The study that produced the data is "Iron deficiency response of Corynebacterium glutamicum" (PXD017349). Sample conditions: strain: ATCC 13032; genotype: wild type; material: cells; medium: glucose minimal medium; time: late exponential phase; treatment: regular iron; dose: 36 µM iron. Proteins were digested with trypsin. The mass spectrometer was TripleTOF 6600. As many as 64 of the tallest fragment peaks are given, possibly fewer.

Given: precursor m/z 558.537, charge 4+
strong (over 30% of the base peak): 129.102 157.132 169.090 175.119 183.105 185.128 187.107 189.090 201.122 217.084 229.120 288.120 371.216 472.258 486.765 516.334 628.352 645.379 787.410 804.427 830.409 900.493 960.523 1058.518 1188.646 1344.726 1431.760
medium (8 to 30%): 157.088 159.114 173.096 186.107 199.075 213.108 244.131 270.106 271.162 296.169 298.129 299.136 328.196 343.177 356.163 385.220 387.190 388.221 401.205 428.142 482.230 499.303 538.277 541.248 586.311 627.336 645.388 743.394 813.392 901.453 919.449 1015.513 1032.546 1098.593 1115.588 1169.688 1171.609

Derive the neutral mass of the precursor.
Using (m/z − 1.00728) × 4, the mass is 2230.119 Da.

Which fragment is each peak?
159.114 -> a2; 175.119 -> y1; 187.107 -> b2; 244.131 -> int. SGV; 288.120 -> int. SEA; 371.216 -> y3-NH3; 387.190 -> b4; 401.205 -> int. SEAL; 472.258 -> y8-NH3++; 499.303 -> y4-NH3; 516.334 -> y4; 538.277 -> y9++; 586.311 -> y10-NH3++; 628.352 -> y5-NH3; 645.379 -> y5; 743.394 -> y6-NH3; 830.409 -> y7-NH3; 960.523 -> y8; 1058.518 -> y9-NH3; 1171.609 -> y10-NH3; 1188.646 -> y10; 1344.726 -> y12; 1431.760 -> y13

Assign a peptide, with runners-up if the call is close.
VSEALANDSGVLDLSDEKGRR
How sure: almost certain, 99%
Other possibilities: n/a

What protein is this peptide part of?
ATP-binding protein (Cgl0772, Q8NSA7), residues 29 to 49.